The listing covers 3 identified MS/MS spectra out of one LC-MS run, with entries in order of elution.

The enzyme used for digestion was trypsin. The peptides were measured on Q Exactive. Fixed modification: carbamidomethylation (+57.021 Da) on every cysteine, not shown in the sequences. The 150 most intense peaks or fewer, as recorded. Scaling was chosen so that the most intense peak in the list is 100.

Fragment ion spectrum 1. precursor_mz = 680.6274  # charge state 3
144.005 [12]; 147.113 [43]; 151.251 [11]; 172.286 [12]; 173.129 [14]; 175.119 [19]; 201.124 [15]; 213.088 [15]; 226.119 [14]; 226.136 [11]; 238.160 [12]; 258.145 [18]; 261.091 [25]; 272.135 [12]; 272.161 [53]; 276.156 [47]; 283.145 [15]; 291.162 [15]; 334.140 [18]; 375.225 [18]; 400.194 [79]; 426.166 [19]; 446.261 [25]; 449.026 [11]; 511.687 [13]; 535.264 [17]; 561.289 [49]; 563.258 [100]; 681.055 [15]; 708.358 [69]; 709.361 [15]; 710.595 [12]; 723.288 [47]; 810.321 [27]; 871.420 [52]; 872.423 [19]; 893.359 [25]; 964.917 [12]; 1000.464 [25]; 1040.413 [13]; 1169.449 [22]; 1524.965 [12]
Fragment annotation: 147.113 y1, 276.156 y2, 375.225 y3, 446.261 y4, 561.289 y5, 708.358 y6, 871.420 y7, 1000.464 y8, 272.135 b2, 400.194 b3, 563.258 b4, 723.288 b5, 810.321 b6, 1040.413 b8, 1169.449 b9, 258.145 y2-H2O, 893.359 b7-H2O, 535.264 a4, 334.140 internal FDA, 426.166 internal YFD, 709.361 y6 isotope, 872.423 y7 isotope
Peptide: RDQYCSTEEYFDAVEK
Confidence: 99%
Mods: only the fixed ones | Molecular formula: C87H126N22O33S | Monoisotopic mass: 2038.8578 Da | Cleavages seen: 13 of 15

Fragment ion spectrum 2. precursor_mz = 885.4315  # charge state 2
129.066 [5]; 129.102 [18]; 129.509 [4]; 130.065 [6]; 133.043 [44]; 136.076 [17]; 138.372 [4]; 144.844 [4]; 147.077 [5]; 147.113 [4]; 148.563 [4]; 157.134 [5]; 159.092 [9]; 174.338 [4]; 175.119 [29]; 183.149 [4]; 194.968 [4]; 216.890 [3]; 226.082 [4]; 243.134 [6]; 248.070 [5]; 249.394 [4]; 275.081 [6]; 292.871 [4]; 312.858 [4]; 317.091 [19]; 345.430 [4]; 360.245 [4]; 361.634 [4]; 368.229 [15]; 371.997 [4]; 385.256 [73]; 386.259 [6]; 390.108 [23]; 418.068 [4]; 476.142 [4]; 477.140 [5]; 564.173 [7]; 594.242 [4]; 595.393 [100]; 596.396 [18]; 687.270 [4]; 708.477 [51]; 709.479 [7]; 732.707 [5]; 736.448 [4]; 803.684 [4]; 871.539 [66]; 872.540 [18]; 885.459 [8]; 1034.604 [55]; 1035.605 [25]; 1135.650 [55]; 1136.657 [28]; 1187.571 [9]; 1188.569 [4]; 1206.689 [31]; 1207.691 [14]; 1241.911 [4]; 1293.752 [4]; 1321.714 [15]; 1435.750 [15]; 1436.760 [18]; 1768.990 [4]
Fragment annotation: 175.119 y1, 385.256 y3, 595.393 y5, 708.477 y6, 871.539 y7, 1034.604 y8, 1135.650 y9, 1206.689 y10, 1321.714 y11, 1435.750 y12, 564.173 b5, 368.229 y3-NH3, 317.091 b3-H2O, 147.077 a2, 248.070 internal SC, 275.081 internal CN, 390.108 internal CND, 477.140 internal SCND, 133.043 immonium C(cam), 136.076 immonium Y, 386.259 y3 isotope, 596.396 y5 isotope, 709.479 y6 isotope, 872.540 y7 isotope, 1035.605 y8 isotope, 1136.657 y9 isotope, 1207.691 y10 isotope, 1436.760 y12 isotope
Peptide: SSCNDATYYLPIPLR
Confidence: 99%
Mods: only the fixed ones | Molecular formula: C78H120N20O25S | Monoisotopic mass: 1768.8454 Da | Cleavages seen: 10 of 14

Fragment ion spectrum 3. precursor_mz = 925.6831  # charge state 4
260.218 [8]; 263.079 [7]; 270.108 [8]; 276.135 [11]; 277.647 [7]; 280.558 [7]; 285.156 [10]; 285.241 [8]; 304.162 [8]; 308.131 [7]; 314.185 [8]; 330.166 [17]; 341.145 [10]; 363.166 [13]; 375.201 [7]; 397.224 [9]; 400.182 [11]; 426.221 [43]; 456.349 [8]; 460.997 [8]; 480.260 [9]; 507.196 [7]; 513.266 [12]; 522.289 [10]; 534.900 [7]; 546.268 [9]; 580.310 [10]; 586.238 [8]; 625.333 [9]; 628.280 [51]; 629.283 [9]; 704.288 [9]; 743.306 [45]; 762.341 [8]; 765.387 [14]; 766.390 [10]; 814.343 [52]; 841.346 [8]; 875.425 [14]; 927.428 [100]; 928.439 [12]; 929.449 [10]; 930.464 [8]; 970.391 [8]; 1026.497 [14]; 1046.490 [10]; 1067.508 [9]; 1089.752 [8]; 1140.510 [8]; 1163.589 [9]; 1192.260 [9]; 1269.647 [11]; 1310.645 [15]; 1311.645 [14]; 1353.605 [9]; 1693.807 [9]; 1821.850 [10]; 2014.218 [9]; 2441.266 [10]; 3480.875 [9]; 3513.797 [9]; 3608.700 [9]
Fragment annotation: 426.221 y3, 628.280 y5, 743.306 y6, 814.343 y7, 927.428 y8, 1026.497 y9, 1310.645 y12, 1140.510 y21²⁺, 276.135 b3, 363.166 b4, 762.341 b8, 875.425 b9, 1046.490 b11, 270.108 internal PDG, 285.156 internal QGV, 341.145 internal PDGA, 375.201 internal LNF, 400.182 internal QGVD, 629.283 y5 isotope, 928.439 y8 isotope, 929.449 y8 2nd isotope, 1311.645 y12 isotope
Peptide: AFGSQGVDIGNLNFPDGATFDHEGNLVLADSDNHR
Confidence: 90%
Mods: none | Molecular formula: C159H235N47O56 | Monoisotopic mass: 3698.6986 Da | Cleavages seen: 13 of 34